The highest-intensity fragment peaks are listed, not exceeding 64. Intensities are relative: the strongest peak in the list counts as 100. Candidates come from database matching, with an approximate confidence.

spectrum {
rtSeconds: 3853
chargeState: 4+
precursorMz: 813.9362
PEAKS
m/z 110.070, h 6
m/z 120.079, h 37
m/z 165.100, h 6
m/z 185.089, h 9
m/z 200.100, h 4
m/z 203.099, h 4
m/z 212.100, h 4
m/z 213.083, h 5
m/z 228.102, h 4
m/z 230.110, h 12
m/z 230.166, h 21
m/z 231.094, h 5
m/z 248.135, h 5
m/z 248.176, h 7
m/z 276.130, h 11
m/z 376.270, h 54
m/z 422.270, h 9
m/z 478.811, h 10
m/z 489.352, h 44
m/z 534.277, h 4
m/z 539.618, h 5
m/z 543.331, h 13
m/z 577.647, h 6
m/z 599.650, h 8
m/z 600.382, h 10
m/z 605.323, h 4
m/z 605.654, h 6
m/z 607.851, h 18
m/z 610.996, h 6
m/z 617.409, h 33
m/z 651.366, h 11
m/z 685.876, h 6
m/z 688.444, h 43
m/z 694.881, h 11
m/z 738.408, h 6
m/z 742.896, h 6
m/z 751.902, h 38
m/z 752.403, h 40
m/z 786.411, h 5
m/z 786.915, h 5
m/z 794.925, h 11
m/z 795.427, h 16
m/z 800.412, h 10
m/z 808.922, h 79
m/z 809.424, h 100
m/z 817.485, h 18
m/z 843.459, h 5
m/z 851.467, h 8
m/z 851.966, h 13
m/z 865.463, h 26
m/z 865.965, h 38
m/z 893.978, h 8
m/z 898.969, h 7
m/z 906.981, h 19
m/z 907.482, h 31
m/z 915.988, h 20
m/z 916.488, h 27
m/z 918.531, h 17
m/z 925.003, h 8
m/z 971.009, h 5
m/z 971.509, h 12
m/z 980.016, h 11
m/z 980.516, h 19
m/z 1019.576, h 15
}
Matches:
1. (tmt)-QQK(tmt)LEESSNNLTQFQTTEAQLK(tmt) | 99%
PTMs: a TMT 6/10/11-plex tag on the N-terminus, a TMT 6/10/11-plex tag on K3 and a TMT 6/10/11-plex tag on K22
Calculated monoisotopic mass: 3251.7606 Da
Intensity explained: 86%
Bonds covered: 18 of 21
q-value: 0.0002
Protein's organism: Mus musculus
Measured neutral mass: 3251.716 Da
Stretches of unproven order: Q1-K3, F14-Q15
Peak annotations: imm F at 120.079, int TT-18 at 185.089, int AQ at 200.100, int TT at 203.099, int TQ-18 at 212.100, int TE-18 at 213.083, int TQ at 230.110, whole tag at 230.166, int TE at 231.094, int QF-28 at 248.135, int QF at 276.130, y1 at 376.270, b3^2 at 422.270, b4^2 at 478.811, y2 at 489.352, b5^2 at 543.331, y3-17 at 600.382, b6^2 at 607.851, y3 at 617.409, b7^2 at 651.366, b8-18^2 at 685.876, y4 at 688.444, b8^2 at 694.881, b9-18^2 at 742.896, b9^2 at 751.902, b9^2+i at 752.403, b10-17^2 at 800.412, b10^2 at 808.922, b10^2+i at 809.424, y5 at 817.485, b11^2 at 865.463, b11^2+i at 865.965, b12-18^2 at 906.981, b12-17^2 at 907.482, b12^2 at 915.988, b12^2+i at 916.488, y6 at 918.531, b13-18^2 at 971.009, b13-17^2 at 971.509, b13^2 at 980.016, b13^2+i at 980.516, y7 at 1019.576

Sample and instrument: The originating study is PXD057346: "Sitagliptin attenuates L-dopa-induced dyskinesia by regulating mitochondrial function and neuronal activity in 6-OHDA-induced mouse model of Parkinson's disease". Taxonomy: Mus musculus. Experimental condition: run type: fraction series; material: striatum; mixed conditions: vehicle + L-dopa and sitagliptin + L-dopa; fraction: fraction 03. Proteins were proteolysed with trypsin. Acquisition: HCD on Orbitrap Exploris 240.